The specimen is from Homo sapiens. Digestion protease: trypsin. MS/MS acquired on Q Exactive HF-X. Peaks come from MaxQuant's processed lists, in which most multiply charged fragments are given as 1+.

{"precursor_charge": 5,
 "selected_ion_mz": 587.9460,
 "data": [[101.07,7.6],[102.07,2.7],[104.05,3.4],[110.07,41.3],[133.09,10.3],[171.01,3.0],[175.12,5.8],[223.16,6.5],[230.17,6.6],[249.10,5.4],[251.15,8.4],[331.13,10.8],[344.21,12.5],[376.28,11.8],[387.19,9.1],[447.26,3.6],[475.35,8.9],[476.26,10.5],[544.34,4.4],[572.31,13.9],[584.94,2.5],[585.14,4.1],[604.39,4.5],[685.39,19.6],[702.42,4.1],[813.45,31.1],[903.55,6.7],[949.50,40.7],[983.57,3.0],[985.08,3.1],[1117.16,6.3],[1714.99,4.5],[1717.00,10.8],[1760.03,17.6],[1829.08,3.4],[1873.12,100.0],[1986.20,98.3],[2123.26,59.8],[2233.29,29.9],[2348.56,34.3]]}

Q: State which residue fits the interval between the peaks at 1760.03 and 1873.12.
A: Here the gap is 113.09, a match for leucine or isoleucine (L/I) with its residue mass of 113.08.

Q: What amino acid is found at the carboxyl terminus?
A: R, that is, arginine.

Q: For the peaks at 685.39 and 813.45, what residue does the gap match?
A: The spacing of 128.06 matches glutamine (Q), whose residue mass is 128.06.

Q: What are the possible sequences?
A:
1. [TMT6plex]-NMPLQHLLEQIK[TMT6plex]ELEK[TMT6plex]ER, confident

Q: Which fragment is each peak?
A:
y1 +R 175.12
y5 903.55
y9+++ 544.34
y10 +E 1760.03
y11 +L 1873.12
y12 +L 1986.20
y13 +H 2123.26
b1 +[TMT6plex]-N 344.21
b3 +MP 572.31
b4 +L 685.39
b5 +Q 813.45
y14-H2O 2233.29
y14-H2O++ 1117.16
a2 447.26
internal HL-CO 223.16
internal HL 251.15
internal PLQH 476.26
imm(Q) 101.07
imm(M) 104.05
imm(H) 110.07
whole tag 230.17

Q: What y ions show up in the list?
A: y1, y5, y9, y10, y11, y12 and y13.

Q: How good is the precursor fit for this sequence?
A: Expected m/z 587.9459; deviation +0.1 ppm.

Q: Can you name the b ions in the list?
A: b1, b3, b4 and b5.

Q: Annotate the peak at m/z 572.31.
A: mz=572.31; ion=b3; description=the first 3 residues (NMP), charge 1+